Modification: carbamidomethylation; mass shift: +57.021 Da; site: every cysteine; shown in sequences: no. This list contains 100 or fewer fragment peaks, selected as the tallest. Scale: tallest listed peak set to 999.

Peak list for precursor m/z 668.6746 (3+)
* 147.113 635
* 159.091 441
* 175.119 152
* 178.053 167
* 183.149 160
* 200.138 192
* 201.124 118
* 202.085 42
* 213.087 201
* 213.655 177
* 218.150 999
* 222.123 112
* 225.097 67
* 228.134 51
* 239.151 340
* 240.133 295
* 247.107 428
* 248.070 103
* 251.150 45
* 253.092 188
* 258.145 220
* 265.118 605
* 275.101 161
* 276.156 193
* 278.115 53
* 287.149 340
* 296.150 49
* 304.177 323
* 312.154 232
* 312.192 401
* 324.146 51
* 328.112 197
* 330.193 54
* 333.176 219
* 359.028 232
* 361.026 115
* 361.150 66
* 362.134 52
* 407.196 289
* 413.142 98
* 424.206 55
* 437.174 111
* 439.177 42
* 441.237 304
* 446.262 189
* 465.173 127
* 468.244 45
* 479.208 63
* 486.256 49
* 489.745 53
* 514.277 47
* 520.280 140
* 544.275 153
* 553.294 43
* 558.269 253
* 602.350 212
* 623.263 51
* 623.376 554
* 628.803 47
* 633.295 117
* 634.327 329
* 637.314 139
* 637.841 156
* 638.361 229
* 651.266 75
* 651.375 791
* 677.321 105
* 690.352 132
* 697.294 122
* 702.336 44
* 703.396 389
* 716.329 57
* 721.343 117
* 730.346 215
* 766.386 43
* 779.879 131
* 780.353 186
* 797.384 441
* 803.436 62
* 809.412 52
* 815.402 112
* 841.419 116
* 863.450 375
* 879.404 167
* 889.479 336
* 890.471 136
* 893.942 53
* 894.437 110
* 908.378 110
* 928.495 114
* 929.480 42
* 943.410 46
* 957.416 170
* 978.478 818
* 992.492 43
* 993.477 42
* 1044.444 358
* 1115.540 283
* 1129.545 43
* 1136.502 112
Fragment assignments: 147.113 y(1) +K, 218.150 y(2) +A, 333.176 y(3) +D, 446.262 y(4) +L, 602.350 y(6) +GV, 703.396 y(7) +T, 889.479 y(8) +W, 628.803 y(11) 2+ +DDH, 677.321 y(12) 2+ +P, 304.177 b(2) +FR, 441.237 b(3) +H, 651.375 b(5) +PI, 863.450 b(7) +PD, 978.478 b(8) +D, 489.745 b(8) 2+, 1115.540 b(9) +H, 558.269 b(9) 2+, 730.346 b(12) 2+ +WTG, 779.879 b(13) 2+ +V, 893.942 b(15) 2+ +LD, 200.138 y(2)-H2O, 201.124 y(2)-NH3, 287.149 b(2)-NH3, 424.206 b(3)-NH3, 520.280 b(4)-H2O, 721.343 b(12)-H2O 2+, 623.376 a(5), 213.087 PD internal, 225.097 DH-CO internal, 240.133 TGV-H2O internal, 253.092 DH internal, 258.145 TGV internal, 296.150 HW-CO internal, 324.146 HW internal, 328.112 PDD internal, 465.173 PDDH internal, 159.091 immonium W, 894.437 b(15) 2+ M+1
Proposed peptide: FRHPIPDDHWTGVLDAK
Reliability: almost certain, 99%
Modifications: none
Formula: C92H134N26O25
Explained intensity: 54%
Backbone bonds with an ion: 14 of 16
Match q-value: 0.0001
From protein: Carboxylic ester hydrolase (DPMN_140270, A0A9D4G7A5)
Position in protein: 72-88
Looks chimeric with: EYSCYNLMEK (2+, m/z 668.78): 276.156 y(2), 407.196 y(3), 797.384 y(6), 957.416 y(7), 1044.444 y(8)

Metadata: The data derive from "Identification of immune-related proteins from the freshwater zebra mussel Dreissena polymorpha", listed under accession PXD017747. The biological material was derived from Dreissena polymorpha. Cleaved with trypsin. Recorded on Q Exactive HF.